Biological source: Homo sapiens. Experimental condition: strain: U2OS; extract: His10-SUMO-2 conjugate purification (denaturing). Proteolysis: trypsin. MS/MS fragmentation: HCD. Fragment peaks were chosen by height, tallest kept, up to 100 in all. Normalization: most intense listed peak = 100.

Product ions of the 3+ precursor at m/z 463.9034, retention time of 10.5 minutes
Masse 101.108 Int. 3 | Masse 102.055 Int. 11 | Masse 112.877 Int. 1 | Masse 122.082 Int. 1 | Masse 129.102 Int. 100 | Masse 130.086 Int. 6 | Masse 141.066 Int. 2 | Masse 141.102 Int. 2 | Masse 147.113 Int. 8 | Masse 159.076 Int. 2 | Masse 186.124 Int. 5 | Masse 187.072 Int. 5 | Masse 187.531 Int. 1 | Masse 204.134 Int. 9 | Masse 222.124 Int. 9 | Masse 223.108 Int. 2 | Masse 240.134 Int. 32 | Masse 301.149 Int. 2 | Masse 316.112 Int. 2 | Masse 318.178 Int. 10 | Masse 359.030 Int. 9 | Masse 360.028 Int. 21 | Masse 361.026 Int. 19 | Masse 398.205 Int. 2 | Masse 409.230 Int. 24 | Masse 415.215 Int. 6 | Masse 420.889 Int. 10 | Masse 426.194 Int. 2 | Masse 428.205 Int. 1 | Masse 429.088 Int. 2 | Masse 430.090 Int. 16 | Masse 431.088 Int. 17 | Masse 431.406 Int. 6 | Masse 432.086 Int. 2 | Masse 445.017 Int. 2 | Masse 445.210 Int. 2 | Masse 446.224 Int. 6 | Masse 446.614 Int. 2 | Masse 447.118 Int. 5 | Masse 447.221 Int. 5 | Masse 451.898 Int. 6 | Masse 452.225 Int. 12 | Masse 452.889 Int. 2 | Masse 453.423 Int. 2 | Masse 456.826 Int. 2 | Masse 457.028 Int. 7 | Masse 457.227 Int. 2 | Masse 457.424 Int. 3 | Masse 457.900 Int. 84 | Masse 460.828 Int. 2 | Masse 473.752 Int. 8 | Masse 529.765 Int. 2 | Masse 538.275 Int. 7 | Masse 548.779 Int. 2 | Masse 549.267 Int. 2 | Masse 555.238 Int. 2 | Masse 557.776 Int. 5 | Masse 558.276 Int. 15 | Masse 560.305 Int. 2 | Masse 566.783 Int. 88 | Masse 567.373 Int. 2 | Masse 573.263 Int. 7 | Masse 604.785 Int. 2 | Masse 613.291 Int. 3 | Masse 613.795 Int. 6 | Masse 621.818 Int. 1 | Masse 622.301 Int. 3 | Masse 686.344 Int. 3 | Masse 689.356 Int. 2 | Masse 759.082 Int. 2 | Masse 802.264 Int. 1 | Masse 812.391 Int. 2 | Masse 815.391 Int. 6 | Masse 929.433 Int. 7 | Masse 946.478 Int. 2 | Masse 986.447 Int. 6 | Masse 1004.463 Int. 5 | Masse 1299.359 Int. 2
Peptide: EKGEETRIENGK
Est. probability: 99%
Calculated monoisotopic mass: 1388.6896 Da; Share of listed intensity explained: 67%; Bonds covered: 10 of 11; Species: Homo sapiens
Fragment assignments: [(129.10, "y1-H2O"), (566.78, "y10²⁺"), (457.90, "prec-H2O³⁺"), (240.13, "b2-H2O"), (409.23, "y7²⁺"), (558.28, "y10-NH3²⁺"), (102.06, "a1"), (420.89, "y11³⁺"), (318.18, "y3"), (204.13, "y2"), (473.75, "y8²⁺"), (147.11, "y1"), (538.28, "y9²⁺"), (130.09, "y1-NH3"), (186.12, "y2-H2O"), (447.22, "y4"), (187.07, "internal GE"), (557.78, "y10-H2O²⁺"), (622.30, "b11²⁺"), (101.11, "K immonium"), (613.29, "b11-H2O²⁺"), (426.19, "b4-H2O"), (560.31, "y5"), (159.08, "internal GE-CO"), (555.24, "b5-H2O"), (812.39, "b7-H2O"), (301.15, "y3-NH3"), (316.11, "internal GEE"), (529.77, "y9-NH3²⁺")]